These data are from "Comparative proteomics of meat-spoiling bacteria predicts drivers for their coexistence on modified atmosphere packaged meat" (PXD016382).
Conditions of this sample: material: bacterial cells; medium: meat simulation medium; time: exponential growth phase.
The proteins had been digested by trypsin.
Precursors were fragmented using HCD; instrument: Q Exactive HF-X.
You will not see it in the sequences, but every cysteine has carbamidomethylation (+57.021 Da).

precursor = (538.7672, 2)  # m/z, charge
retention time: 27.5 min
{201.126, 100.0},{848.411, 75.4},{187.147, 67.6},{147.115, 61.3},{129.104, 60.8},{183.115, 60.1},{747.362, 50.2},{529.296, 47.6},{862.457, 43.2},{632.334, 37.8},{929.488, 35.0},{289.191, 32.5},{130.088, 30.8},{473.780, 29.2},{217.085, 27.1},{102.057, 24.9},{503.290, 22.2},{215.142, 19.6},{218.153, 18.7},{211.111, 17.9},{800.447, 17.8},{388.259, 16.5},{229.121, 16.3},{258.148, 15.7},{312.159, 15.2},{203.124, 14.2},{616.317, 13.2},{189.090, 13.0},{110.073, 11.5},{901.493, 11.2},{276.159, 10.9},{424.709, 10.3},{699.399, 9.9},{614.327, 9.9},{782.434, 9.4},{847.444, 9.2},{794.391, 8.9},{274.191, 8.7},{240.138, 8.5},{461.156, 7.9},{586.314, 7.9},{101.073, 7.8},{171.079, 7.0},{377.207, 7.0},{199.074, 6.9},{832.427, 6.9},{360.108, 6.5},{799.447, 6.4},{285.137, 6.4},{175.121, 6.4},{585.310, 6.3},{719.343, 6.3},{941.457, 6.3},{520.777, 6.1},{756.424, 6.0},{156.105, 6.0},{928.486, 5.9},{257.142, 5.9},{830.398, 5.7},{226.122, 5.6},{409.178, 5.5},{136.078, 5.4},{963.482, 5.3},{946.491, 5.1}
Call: EVTDEDVAAK
Certainty: high
Also possible: none close
PTMs: none; Calculated monoisotopic mass: 1075.5033 Da; Intensity explained: 53%; Bonds covered: 8 of 9; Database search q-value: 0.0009; Source protein: Trigger factor (tig, A0AAW9JRS1); Observed mass: 1075.520 Da
Annotated peaks: a(1) at 102.06 | y(1)-H2O at 129.10 | y(1)-NH3 at 130.09 | y(1) at 147.12 | TD-CO internal at 189.09 | TD-H2O internal at 199.07 | a(2) at 201.13 | b(2)-H2O at 211.11 | TD internal at 217.09 | y(2) at 218.15 | b(2) at 229.12 | y(3) at 289.19 | b(3)-H2O at 312.16 | DED internal at 360.11 | y(4) at 388.26 | y(8)(2+) at 424.71 | TDED internal at 461.16 | y(5) at 503.29 | y(6)-H2O at 614.33 | y(6) at 632.33 | y(7) at 747.36 | y(8)-H2O at 830.40 | y(8) at 848.41